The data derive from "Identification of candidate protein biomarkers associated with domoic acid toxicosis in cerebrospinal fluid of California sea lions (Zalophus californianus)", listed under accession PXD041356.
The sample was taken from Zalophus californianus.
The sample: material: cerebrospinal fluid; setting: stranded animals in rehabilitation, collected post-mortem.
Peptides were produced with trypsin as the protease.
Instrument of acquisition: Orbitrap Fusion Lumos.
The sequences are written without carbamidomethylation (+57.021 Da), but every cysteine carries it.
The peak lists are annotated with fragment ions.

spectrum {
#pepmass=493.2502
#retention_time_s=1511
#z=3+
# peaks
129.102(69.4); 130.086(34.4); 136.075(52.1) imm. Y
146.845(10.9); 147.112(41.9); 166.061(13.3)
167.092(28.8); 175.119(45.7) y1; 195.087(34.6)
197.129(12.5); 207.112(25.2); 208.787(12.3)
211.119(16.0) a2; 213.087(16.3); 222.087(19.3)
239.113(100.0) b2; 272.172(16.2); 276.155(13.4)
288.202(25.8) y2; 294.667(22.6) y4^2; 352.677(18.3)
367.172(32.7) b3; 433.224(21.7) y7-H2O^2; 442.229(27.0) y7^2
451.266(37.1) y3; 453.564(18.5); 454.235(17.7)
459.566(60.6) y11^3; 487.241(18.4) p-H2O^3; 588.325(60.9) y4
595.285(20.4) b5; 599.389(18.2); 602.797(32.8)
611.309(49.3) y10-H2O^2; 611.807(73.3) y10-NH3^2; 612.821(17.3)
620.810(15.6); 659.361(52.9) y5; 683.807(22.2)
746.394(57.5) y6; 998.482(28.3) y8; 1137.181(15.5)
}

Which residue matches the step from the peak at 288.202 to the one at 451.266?
The interval measures 163.064 and matches tyrosine (Y), residue mass 163.063.

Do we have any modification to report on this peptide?
Modifications to report: none.

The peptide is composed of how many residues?
Residues: 12.

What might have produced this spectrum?
THQLDHSAHYLR
Confidence: confident